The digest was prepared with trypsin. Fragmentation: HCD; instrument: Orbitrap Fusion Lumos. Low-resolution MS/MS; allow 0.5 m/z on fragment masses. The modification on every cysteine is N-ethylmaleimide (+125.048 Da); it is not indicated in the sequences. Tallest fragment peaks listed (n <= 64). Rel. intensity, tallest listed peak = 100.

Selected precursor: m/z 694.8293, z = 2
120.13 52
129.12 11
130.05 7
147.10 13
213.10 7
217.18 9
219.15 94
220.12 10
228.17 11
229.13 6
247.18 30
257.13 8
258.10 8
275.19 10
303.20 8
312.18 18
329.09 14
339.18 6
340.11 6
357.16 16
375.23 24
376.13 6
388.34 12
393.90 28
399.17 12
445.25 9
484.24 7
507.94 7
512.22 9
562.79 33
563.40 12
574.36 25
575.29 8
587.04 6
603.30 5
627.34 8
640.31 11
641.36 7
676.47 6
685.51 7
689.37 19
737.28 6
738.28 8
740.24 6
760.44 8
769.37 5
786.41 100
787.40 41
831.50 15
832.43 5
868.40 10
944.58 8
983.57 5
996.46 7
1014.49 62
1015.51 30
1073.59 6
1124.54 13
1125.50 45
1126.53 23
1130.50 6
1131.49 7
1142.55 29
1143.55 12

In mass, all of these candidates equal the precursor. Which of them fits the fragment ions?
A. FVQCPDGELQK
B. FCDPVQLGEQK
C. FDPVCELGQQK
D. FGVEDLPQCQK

A fits best. Matching b and y ions: 13 for A, 4 for B, 4 for C and 2 for D.

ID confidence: secure
Peaks accounted for:
m/z 147.10: y1+
m/z 275.19: y2+
m/z 388.34: y3+
m/z 574.36: y5+
m/z 689.37: y6+
m/z 786.41: y7+
m/z 393.90: y7++
m/z 1014.49: y8+
m/z 507.94: y8++
m/z 1142.55: y9+
m/z 247.18: b2+
m/z 375.23: b3+
m/z 603.30: b4+
m/z 129.12: y1-H2O+
m/z 257.13: y2-H2O+
m/z 258.10: y2-NH3+
m/z 769.37: y7-NH3+
m/z 996.46: y8-H2O+
m/z 1124.54: y9-H2O+
m/z 1125.50: y9-NH3+
m/z 562.79: y9-H2O++
m/z 357.16: b3-H2O+
m/z 983.57: b8-H2O+
m/z 219.15: a2+
m/z 376.13: b3+ iso1
m/z 787.40: y7+ iso1
m/z 1015.51: y8+ iso1
m/z 1126.53: y9-NH3+ iso1
m/z 1143.55: y9+ iso1